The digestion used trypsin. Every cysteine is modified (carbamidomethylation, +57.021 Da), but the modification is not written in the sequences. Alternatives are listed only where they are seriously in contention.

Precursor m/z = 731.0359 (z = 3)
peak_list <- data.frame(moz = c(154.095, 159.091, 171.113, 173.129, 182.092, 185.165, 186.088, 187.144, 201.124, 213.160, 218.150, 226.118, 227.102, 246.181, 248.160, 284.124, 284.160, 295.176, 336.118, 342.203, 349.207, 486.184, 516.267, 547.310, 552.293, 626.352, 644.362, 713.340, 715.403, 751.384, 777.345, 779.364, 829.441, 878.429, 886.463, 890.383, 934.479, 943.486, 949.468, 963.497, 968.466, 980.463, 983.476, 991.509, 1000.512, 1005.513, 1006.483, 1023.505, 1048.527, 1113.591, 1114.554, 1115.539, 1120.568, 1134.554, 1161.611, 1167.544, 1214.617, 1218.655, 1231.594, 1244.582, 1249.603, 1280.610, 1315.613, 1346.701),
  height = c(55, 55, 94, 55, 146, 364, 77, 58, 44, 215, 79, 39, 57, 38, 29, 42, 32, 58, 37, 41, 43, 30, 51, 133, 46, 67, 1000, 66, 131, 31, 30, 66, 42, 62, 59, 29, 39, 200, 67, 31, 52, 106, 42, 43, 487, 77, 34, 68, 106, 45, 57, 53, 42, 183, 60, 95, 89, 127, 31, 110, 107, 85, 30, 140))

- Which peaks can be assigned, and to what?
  [(248.16, "y2"), (349.21, "y3"), (547.31, "y5"), (644.36, "y6"), (715.40, "y7"), (829.44, "y8"), (886.46, "y9"), (943.49, "y10"), (1000.51, "y11"), (1113.59, "y12"), (171.11, "b2"), (777.35, "b8"), (626.35, "y6-H2O"), (983.48, "y11-NH3"), (173.13, "internal SI-CO"), (186.09, "internal NA"), (201.12, "internal SI"), (336.12, "internal YGD")]

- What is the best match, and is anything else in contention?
  GLYGDEAASITLGGGNAPPTTTK
Probability: 0.99